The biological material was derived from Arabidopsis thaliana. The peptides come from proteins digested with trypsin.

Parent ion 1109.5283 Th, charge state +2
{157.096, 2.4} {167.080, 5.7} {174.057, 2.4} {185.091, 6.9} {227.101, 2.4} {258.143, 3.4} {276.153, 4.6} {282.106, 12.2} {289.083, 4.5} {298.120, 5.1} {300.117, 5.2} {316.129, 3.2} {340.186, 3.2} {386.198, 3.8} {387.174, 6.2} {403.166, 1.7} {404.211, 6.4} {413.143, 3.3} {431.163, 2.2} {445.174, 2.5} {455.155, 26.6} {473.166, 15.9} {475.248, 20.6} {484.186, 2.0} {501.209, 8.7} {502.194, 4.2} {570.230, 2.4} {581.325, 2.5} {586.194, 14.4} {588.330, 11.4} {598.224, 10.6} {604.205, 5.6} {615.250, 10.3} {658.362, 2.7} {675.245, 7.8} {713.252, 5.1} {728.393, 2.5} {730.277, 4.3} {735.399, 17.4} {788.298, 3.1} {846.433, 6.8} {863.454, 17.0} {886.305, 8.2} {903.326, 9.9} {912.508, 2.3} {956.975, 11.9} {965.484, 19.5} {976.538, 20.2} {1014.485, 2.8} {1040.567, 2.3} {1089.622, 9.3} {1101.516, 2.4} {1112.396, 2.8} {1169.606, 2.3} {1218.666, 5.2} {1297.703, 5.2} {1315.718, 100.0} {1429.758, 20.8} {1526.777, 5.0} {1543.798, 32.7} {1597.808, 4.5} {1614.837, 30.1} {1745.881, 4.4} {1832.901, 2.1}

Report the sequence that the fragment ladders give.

Precursor record: m/z 1109.5283 | charge 2+ | neutral mass 2217.042 Da.

y series read C-terminus first; origin at water plus a proton (19.018):
y2 276.153: +257.135 = a gap that could be A + W, or E + K, or R + T
y3 404.211: +128.058 = Q
y4 475.248: +71.037 = A
y5 588.330: +113.082 = L/I
y6 735.399: +147.069 = F
y7 863.454: +128.055 = Q
y8 976.538: +113.084 = L/I
y9 1089.622: +113.084 = L/I
y10 1218.666: +129.044 = E
y11 1315.718: +97.052 = P
y12 1429.758: +114.040 = N
y13 1543.798: +114.040 = N
y14 1614.837: +71.039 = A
y15 1745.881: +131.044 = M
y16 1832.901: +87.020 = S
Going from the last y ion to the whole peptide (MH+): 385.15 = an open gap

b ions in order from the N-terminus, measured from a proton (1.007):
b1 174.057: +173.050 = M with the terminal +42.01
b2 289.083: +115.026 = D
b4 473.166: +184.083 = a gap that could be P + S
b5 604.205: +131.039 = M
b6 675.245: +71.040 = A
b8 903.326: +228.081 = a gap that could be M + P, or N + N

Joining the ladders at b 289.083 and y 1832.901: 97.07 = P

That gives (+42.01)-MDPSMANNPELLQFLAQ<257.135>; these steps do not settle the rest. Read L as L or I.

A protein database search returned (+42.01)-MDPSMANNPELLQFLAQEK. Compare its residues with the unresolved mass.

257.135 = EK (calculated 257.138)
Calculated mass 2217.045 Da; observed 2217.042 Da.

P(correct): 99%
Assignments: y(2) (276.153), y(3) (404.211), y(4) (475.248), y(5) (588.330), y(6) (735.399), y(7) (863.454), y(8) (976.538), y(9) (1089.622), y(10) (1218.666), y(11) (1315.718), y(11)^2 (658.362), y(12) (1429.758), y(13) (1543.798), y(14) (1614.837), y(15) (1745.881), y(16) (1832.901), y(17)^2 (965.484), b(1) (174.057), b(2) (289.083), b(4) (473.166), b(5) (604.205), b(6) (675.245), b(8) (903.326), y(2)-18 (258.143), y(3)-18 (386.198), y(7)-17 (846.433), y(11)-18 (1297.703), y(13)-17 (1526.777), y(14)-17 (1597.808), y(17)-17^2 (956.975), y(18)-17^2 (1014.485), b(4)-18 (455.155), b(5)-18 (586.194), b(8)-17 (886.305), b(10)-17 (1112.396), a(4) (445.174), int PS-28 (157.096), int PS-18 (167.080), int PS (185.091), int PE (227.101), int DPS-18 (282.106), int PSM-18 (298.120), int DPS (300.117), int PSM (316.129), int PEL (340.186), int PSMAN (501.209), int PELLQ (581.325), int PSMANN (615.250), int PELLQF (728.393)